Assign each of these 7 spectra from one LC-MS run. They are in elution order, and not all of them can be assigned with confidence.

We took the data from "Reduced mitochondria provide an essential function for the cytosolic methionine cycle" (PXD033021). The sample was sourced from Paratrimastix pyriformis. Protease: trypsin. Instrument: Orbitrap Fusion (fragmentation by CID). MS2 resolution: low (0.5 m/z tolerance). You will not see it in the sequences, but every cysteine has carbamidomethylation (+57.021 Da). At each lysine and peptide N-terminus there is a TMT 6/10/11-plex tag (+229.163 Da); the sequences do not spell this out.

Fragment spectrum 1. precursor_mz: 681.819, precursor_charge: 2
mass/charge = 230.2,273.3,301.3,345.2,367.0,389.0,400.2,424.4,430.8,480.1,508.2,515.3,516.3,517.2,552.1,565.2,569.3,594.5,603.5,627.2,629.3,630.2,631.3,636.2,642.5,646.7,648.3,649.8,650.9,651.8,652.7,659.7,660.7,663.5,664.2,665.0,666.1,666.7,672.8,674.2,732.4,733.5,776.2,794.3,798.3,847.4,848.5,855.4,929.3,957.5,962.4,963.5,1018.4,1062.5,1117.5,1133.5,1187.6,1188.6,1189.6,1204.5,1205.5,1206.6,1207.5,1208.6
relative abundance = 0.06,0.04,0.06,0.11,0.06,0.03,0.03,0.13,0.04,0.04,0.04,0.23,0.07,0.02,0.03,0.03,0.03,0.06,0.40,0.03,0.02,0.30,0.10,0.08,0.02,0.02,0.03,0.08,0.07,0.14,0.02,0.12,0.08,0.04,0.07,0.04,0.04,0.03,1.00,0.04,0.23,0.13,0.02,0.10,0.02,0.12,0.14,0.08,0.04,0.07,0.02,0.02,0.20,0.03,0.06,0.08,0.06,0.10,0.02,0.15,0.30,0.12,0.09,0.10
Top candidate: N[+0.9840]YGTQYCAR, 99%
Intensity explained: 31%
Cleavages seen: 7 of 8
Neutral mass: 1361.623 Da
Fragment ions:
672.8	p-H2O++
1018.4	y(8)
345.2	b(1)
1188.6	b(8)
794.3	b(5)
855.4	y(7)
957.5	b(6)
1117.5	b(7)
508.2	b(2)
552.1	y(4)-NH3
565.2	b(3)
648.3	b(4)-H2O
569.3	y(4)
798.3	y(6)
1189.6	b(8) isotope

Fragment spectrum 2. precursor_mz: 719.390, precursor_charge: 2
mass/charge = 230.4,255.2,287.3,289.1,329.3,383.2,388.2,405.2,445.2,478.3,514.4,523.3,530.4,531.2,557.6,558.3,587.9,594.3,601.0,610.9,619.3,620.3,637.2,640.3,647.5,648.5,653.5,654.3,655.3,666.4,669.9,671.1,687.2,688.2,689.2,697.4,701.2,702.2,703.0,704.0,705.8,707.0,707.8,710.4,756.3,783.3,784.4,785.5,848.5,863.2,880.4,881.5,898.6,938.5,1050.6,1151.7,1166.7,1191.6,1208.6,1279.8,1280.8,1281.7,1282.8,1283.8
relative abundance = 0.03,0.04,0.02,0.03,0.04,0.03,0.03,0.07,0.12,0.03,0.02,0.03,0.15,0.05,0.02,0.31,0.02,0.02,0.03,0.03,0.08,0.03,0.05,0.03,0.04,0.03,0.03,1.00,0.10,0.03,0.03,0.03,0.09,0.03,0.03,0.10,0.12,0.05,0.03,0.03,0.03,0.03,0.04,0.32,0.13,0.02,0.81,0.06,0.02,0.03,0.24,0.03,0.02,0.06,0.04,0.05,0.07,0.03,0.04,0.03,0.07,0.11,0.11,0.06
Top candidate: GTGLPEPGPMPR, 99%
Intensity explained: 64%
Cleavages seen: 8 of 11
Neutral mass: 1436.765 Da
Fragment ions:
654.3	y(6)
784.4	b(6)
710.4	p-H2O++
558.3	b(4)
880.4	y(8)
530.4	a(4)
756.3	a(6)
445.2	b(3)
655.3	b(5)
1166.7	b(10)
785.5	b(6) isotope
938.5	b(8)
1151.7	y(11)
255.2	y(2)-NH3
1050.6	y(10)
388.2	b(2)
287.3	b(1)
783.3	y(7)

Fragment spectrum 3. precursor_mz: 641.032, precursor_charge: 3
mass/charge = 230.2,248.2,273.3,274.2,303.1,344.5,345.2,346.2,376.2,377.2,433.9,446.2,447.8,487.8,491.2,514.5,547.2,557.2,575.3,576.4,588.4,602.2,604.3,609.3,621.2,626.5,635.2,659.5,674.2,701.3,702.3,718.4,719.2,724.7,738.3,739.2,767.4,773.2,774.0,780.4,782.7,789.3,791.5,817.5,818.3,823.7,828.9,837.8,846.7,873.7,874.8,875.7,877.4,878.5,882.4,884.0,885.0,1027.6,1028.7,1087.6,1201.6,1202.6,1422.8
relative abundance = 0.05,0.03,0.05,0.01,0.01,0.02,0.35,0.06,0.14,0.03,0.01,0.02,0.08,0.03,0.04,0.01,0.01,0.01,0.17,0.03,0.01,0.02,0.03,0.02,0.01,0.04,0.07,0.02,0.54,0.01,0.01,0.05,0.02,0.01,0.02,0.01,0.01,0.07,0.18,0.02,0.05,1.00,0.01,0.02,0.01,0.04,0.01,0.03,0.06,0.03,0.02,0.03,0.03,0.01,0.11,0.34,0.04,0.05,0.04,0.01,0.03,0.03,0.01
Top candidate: N[+0.9840]TEYRPIVNIDK, 98%
Intensity explained: 62%
Cleavages seen: 8 of 11
Neutral mass: 1920.074 Da
Fragment ions:
789.3	y(11)++
674.2	y(9)++
345.2	b(1)
575.3	b(3)
376.2	y(1)
447.8	b(5)++
635.2	p-H2O+++
1027.6	y(7)
718.4	y(4)
491.2	y(2)
1028.7	y(7) isotope
877.4	b(5)-NH3
377.2	y(1) isotope
576.4	b(3) isotope
604.3	y(3)
817.5	y(5)
719.2	y(4) isotope
878.5	b(5)-NH3 isotope

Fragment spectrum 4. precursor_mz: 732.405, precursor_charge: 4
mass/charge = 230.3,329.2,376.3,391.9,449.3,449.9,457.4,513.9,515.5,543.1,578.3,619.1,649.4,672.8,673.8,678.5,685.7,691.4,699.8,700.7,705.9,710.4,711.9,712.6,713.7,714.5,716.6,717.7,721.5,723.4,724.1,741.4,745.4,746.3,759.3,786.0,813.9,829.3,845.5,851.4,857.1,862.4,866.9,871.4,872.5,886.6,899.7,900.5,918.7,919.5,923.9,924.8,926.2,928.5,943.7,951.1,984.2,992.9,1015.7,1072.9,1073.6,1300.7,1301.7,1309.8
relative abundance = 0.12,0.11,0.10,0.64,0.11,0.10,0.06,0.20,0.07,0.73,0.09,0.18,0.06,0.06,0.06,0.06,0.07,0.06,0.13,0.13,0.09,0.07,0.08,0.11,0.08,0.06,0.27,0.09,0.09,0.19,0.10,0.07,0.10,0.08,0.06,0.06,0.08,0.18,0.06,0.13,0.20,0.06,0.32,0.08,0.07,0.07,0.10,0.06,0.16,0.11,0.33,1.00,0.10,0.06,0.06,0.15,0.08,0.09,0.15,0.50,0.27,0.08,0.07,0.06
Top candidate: VIETSLAELN[+0.9840]KNEEDSYRK, 85%; VIETSLAELNKN[+0.9840]EEDSYRK, 5%
The doubt is over which residue is modified.
Intensity explained: 46%
Cleavages seen: 11 of 18
Neutral mass: 2925.591 Da
Fragment ions, assuming the first:
543.1	y(9)+++
391.9	y(4)++
1072.9	b(15)++ or b(8)
866.9	y(18)+++
513.9	y(6)++
619.1	y(11)+++
829.3	y(17)+++ or b(11)++
1015.7	b(14)++
951.1	b(13)++
851.4	b(18)+++
449.3	y(5)++
329.2	b(1)
376.3	y(1)
992.9	y(12)++
578.3	y(7)++
813.9	y(9)++
1300.7	b(10)
871.4	y(10)++
741.4	b(5)-H2O
886.6	b(12)++
1301.7	b(10) isotope
943.7	b(7)
759.3	b(5)
678.5	y(3)-NH3

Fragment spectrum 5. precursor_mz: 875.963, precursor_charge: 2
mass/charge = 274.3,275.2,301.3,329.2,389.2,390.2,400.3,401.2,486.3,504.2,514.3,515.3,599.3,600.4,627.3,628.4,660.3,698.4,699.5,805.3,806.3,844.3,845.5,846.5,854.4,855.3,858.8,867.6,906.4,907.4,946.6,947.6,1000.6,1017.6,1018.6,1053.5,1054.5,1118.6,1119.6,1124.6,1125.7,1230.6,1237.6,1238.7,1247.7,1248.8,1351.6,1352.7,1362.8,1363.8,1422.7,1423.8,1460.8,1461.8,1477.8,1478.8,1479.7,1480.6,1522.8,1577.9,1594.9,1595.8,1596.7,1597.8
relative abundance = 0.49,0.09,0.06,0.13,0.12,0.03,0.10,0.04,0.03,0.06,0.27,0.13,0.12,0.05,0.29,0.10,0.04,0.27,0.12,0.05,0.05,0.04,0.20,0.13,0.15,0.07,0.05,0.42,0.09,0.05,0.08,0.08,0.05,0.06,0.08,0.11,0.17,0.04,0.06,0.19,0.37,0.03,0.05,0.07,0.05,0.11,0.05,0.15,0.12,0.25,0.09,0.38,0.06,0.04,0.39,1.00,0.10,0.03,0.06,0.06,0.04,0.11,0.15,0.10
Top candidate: VANIAFTATEDDVR, 99%
Intensity explained: 47%
Cleavages seen: 12 of 13
Neutral mass: 1749.911 Da
Specificity: one end was not made by the enzyme
Fragment ions:
274.3	y(2)
1477.8	b(12)
627.3	b(4)
698.4	b(5)
514.3	b(3)
845.5	b(6)
1124.6	y(10)
846.5	b(6) isotope
329.2	b(1)
1362.8	b(11)
699.5	b(5) isotope
389.2	y(3)
1053.5	y(9)
628.4	b(4) isotope
400.3	b(2)
1422.7	y(13)
906.4	y(8)
946.6	b(7)
301.3	a(1)
1460.8	b(12)-NH3
1017.6	b(8)
504.2	y(4)
907.4	y(8) isotope
1351.6	y(12)
805.3	y(7)
1000.6	b(8)-NH3
1237.6	y(11)
1247.7	b(10)
1461.8	b(12)-NH3 isotope
1118.6	b(9)
401.2	b(2) isotope
390.2	y(3) isotope
1230.6	b(10)-NH3

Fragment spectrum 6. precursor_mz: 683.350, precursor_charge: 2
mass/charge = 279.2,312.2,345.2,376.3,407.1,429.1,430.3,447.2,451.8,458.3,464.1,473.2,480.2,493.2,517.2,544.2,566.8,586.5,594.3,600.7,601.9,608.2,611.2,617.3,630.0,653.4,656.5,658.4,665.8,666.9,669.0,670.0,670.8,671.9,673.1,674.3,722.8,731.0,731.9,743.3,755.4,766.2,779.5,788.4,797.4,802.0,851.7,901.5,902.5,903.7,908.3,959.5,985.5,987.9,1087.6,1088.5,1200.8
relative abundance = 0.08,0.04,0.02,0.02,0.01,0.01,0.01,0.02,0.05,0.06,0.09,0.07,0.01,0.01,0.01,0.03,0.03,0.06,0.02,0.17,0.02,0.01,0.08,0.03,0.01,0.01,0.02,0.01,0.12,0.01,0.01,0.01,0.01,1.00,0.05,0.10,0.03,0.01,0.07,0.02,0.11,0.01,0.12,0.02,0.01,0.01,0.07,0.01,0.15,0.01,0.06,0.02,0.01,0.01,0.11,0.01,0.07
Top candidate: DLPEAFGQLM[+15.9949], 99%
Intensity explained: 28%
Cleavages seen: 5 of 9
Neutral mass: 1364.685 Da
Specificity: one end was not made by the enzyme
Fragment ions:
902.5	b(6)
1087.6	b(8)
755.4	b(5)
674.3	p-H2O++
464.1	y(4)
279.2	y(2)
611.2	y(5)
1200.8	b(9)
458.3	b(2)
908.3	y(8)
1088.5	b(8) isotope

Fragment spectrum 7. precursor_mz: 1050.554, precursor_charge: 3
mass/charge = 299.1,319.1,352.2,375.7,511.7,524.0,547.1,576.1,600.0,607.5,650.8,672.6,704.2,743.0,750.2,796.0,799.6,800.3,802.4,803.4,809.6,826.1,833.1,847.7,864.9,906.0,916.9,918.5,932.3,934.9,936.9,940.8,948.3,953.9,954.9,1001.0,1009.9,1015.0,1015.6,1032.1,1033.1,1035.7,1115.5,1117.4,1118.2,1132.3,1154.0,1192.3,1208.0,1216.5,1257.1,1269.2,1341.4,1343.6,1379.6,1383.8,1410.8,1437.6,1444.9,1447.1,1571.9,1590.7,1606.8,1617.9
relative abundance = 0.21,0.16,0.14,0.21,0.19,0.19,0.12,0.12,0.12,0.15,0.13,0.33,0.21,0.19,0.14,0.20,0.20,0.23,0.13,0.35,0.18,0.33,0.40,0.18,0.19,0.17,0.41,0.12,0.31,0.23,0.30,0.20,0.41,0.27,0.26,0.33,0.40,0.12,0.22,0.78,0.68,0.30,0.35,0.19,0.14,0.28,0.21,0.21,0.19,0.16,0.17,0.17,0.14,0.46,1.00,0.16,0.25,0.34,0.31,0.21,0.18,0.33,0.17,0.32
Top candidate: LADMAAEEGLLTATSAGWLVTEAATAVTR at M+1, 60%
Neutral mass: 3148.640 Da (M+1 peak)
Fragment ions:
1343.6	b(11)
916.9	b(17)++
1009.9	b(18)++
1115.5	b(20)++
1437.6	b(27)++
1444.9	b(12)
1117.4	b(9)
1118.2	b(9) isotope
802.4	b(6)
547.1	y(5)